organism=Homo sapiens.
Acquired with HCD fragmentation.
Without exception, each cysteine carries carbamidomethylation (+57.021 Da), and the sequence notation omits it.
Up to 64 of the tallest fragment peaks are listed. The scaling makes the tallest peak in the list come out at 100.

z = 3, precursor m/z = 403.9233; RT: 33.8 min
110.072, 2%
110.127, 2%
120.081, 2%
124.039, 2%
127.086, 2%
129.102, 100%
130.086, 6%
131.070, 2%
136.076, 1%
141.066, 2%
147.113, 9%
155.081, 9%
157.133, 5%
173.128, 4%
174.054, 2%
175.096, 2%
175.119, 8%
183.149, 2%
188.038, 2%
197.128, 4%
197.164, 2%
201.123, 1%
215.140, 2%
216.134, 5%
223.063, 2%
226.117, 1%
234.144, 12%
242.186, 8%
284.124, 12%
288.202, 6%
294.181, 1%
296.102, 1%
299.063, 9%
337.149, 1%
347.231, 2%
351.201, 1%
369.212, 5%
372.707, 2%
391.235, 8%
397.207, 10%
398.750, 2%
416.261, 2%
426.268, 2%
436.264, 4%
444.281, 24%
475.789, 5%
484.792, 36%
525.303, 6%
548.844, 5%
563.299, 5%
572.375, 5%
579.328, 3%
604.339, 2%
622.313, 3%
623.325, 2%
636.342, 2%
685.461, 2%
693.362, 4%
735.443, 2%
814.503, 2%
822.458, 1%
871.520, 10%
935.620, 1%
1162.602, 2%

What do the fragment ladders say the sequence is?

The precursor ion (m/z 403.9233, charge 3+) has a neutral mass of 1208.748 Da.

y ions, from the C-terminus, starting at water plus a proton (19.018):
y1 147.113: +128.095 = K
y2 234.144: +87.031 = S
y3 347.231: +113.087 = L/I
y4 444.281: +97.050 = P
y5 572.375: +128.094 = K
y6 685.461: +113.086 = L/I
y7 814.503: +129.042 = E
y8 871.520: +57.017 = G
Last y ion to MH+: 338.24 = a stretch of undetermined residues

Take a proton (1.007) as the start and read the b series from the N-terminus:
b2 242.186: +241.179 = possibly K + L/I
b 525.303: +283.117 = possibly P + W

Given the precursor mass, the b ion at 242.186 and the y ion at 871.520 break bonds that are 97.06 apart: P

Reading, N- to C-terminus: [241.179 Da]PGELKPLSK (unresolved stretches are given as masses). L stands for leucine or isoleucine, which have the same mass.

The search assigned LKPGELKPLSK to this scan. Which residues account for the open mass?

LK weighs 241.179, for the gap of 241.179.
Peptide mass: 1208.749 Da (calculated).

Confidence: very strong
Matched peaks: y_1-18 129.10; y_1-17 130.09; y_1 147.11; y_2-18 216.13; y_2 234.14; b_2 242.19; internal-PGE 284.12; y_3 347.23; internal-PGEL 397.21; y_7-18^2+ 398.75; y_4-18 426.27; y_8^2+ 436.26; y_4 444.28; y_9-18^2+ 475.79; y_9^2+ 484.79; b_5 525.30; y_10^2+ 548.84; y_5 572.38; y_6 685.46; y_7 814.50; y_8 871.52